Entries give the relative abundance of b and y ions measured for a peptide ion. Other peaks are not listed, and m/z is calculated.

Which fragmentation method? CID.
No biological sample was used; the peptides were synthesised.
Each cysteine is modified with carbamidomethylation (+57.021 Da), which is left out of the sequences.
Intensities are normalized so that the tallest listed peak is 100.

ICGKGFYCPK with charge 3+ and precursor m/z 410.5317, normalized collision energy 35
147.113 (rel. 1) [y1]; 202.602 (rel. 1) [y3²⁺]; 230.123 (rel. 1) [b4²⁺]; 244.166 (rel. 3) [y2]; 274.122 (rel. 15) [b2];
284.133 (rel. 2) [y4²⁺]; 331.143 (rel. 1) [b3]; 332.168 (rel. 3) [b6²⁺]; 357.668 (rel. 2) [y5²⁺]; 386.178 (rel. 1) [y6²⁺];
404.196 (rel. 6) [y3]; 450.226 (rel. 3) [y7²⁺]; 459.238 (rel. 2) [b4]; 478.737 (rel. 100) [y8²⁺]; 493.715 (rel. 2) [b8²⁺];
516.260 (rel. 1) [b5]; 542.241 (rel. 1) [b9²⁺]; 567.260 (rel. 11) [y4]; 663.328 (rel. 1) [b6]; 714.328 (rel. 2) [y5];
771.349 (rel. 14) [y6]; 826.392 (rel. 1) [b7]; 899.444 (rel. 1) [y7]; 956.466 (rel. 1) [y8]; 986.422 (rel. 1) [b8]

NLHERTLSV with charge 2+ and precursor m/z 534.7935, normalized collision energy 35
205.118 (rel. 5) [y2]; 228.134 (rel. 2) [b2]; 247.622 (rel. 1) [b4²⁺]; 288.179 (rel. 1) [y5²⁺]; 318.202 (rel. 1) [y3];
325.672 (rel. 1) [b5²⁺]; 352.701 (rel. 1) [y6²⁺]; 365.193 (rel. 5) [b3]; 376.196 (rel. 7) [b6²⁺]; 419.250 (rel. 14) [y4];
421.230 (rel. 100) [y7²⁺]; 432.738 (rel. 26) [b7²⁺]; 476.254 (rel. 40) [b8²⁺]; 477.772 (rel. 8) [y8²⁺]; 494.236 (rel. 3) [b4];
575.351 (rel. 8) [y5]; 650.337 (rel. 2) [b5]; 704.394 (rel. 23) [y6]; 751.385 (rel. 3) [b6]; 841.453 (rel. 21) [y7];
864.469 (rel. 8) [b7]; 951.501 (rel. 1) [b8]; 954.537 (rel. 1) [y8]

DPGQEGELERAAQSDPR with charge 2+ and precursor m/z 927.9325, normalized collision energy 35
272.172 (rel. 11) [y2]; 387.199 (rel. 1) [y3]; 398.167 (rel. 1) [b4]; 474.231 (rel. 1) [y4]; 515.257 (rel. 1) [y9²⁺];
527.210 (rel. 1) [b5]; 556.254 (rel. 1) [b10²⁺]; 571.799 (rel. 1) [y10²⁺]; 584.231 (rel. 1) [b6]; 602.289 (rel. 1) [y5];
627.291 (rel. 1) [b12²⁺]; 636.321 (rel. 1) [y11²⁺]; 664.831 (rel. 1) [y12²⁺]; 673.326 (rel. 1) [y6]; 713.274 (rel. 1) [b7];
729.353 (rel. 1) [y13²⁺]; 744.363 (rel. 1) [y7]; 792.350 (rel. 1) [b15²⁺]; 793.382 (rel. 1) [y14²⁺]; 821.893 (rel. 10) [y15²⁺];
826.358 (rel. 1) [b8]; 840.877 (rel. 1) [b16²⁺]; 870.419 (rel. 100) [y16²⁺]; 900.465 (rel. 2) [y8]; 955.400 (rel. 1) [b9];
1029.507 (rel. 1) [y9]; 1111.501 (rel. 1) [b10]; 1142.591 (rel. 1) [y10]; 1182.539 (rel. 1) [b11]; 1253.576 (rel. 1) [b12];
1271.634 (rel. 1) [y11]; 1328.655 (rel. 1) [y12]; 1381.634 (rel. 1) [b13]; 1457.698 (rel. 1) [y13]; 1468.666 (rel. 27) [b14];
1583.693 (rel. 33) [b15]; 1585.756 (rel. 1) [y14]; 1680.746 (rel. 1) [b16]